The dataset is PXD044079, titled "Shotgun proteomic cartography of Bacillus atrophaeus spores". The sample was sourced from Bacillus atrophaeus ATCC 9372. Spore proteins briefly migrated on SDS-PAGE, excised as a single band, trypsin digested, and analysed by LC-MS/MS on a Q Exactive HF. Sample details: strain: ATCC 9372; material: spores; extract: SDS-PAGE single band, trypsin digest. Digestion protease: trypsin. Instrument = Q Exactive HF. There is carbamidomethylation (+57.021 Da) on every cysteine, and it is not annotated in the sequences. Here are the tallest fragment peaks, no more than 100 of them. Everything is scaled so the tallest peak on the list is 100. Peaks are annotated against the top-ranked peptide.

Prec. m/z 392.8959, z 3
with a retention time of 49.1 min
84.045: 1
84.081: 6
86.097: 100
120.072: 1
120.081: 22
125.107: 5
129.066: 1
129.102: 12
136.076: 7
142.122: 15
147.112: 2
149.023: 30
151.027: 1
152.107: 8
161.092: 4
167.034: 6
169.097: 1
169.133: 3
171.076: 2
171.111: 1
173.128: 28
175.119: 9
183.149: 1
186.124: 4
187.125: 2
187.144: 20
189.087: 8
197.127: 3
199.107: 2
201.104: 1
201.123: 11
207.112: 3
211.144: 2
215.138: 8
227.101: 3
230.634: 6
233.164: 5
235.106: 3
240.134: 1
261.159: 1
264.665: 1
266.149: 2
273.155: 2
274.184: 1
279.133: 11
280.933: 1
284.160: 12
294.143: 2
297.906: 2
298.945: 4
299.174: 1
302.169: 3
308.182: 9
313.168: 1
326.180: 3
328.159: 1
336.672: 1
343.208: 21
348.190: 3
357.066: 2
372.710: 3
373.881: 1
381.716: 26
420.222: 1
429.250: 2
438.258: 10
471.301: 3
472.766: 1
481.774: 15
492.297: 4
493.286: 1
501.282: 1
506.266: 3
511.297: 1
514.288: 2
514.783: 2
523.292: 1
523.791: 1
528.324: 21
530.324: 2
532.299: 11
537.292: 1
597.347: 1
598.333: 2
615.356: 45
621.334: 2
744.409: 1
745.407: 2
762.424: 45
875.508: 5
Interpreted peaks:
y1 +R	175.119
y3 +PA	343.208
y4 +K	471.301
y5 +G	528.324
y5^2	264.665
y6 +S	615.356
y6^2	308.182
y7 +F	762.424
y7^2	381.716
y8 +L	875.508
y8^2	438.258
y9^2 +S	481.774
y10^2 +T	532.299
b2 +LT	215.138
b3 +S	302.169
y3-NH3	326.180
y5-NH3	511.297
y6-H2O	597.347
y6-NH3	598.333
y6-H2O^2	299.174
y7-H2O	744.409
y7-H2O^2	372.710
y8-H2O^2	429.250
y9-H2O^2	472.766
y10-H2O^2	523.292
b2-H2O	197.127
b3-H2O	284.160
a2	187.144
internal-TS-CO	161.092
internal-PA	169.097
internal-TS-H2O	171.076
internal-SL-CO	173.128
internal-GK	186.124
internal-TS	189.087
internal-SL	201.123
internal-FS-CO	207.112
internal-LF-CO	233.164
internal-FS	235.106
internal-LF	261.159
internal-SGK	273.155
internal-SLF	348.190
internal-FSGK	420.222
imm K-NH3	84.081
imm L/I	86.097
imm F	120.081
y10-H2O^2 M+1	523.791
Candidate sequences:
1) LTSLFSGKPAR, probability 99%
Calculated monoisotopic mass: 1175.6663 Da
Precursor mass error: -0.3 ppm
Matched intensity: 76%
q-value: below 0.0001
Source protein: Probable nitronate monooxygenase (BATR1942_13470, A0ABN3ZDC5)
Location: 263-273
Protein's organism: Bacillus atrophaeus
Neutral mass: 1175.666 Da
Order taken from the database: P9-A10